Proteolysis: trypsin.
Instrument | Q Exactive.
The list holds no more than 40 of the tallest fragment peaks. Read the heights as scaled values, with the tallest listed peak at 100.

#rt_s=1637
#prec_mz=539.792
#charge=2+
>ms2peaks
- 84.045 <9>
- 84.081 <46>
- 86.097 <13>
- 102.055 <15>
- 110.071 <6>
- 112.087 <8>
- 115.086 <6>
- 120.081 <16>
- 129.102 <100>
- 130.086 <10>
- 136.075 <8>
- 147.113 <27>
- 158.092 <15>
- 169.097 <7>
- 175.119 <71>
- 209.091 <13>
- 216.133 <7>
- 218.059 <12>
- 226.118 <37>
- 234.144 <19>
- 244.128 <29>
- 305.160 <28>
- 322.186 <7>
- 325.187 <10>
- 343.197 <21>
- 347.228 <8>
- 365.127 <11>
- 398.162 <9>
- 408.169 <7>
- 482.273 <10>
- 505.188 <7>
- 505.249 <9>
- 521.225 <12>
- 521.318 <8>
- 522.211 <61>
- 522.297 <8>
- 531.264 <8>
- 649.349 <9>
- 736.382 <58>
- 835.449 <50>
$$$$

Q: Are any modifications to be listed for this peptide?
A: No, none to report.

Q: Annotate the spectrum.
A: imm K-NH3 84.081, imm L/I 86.097, y1-H2O 129.102, y1-NH3 130.086, y1 147.113, a2 216.133, b2-H2O 226.118, y2 234.144, b2 244.128, b3-H2O 325.187, b3 343.197, y3 347.228, y9²⁺ 482.273, y6 649.349, y7 736.382, y8 835.449

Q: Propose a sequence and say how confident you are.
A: DKVSNSTLSK
Conf.: 0.99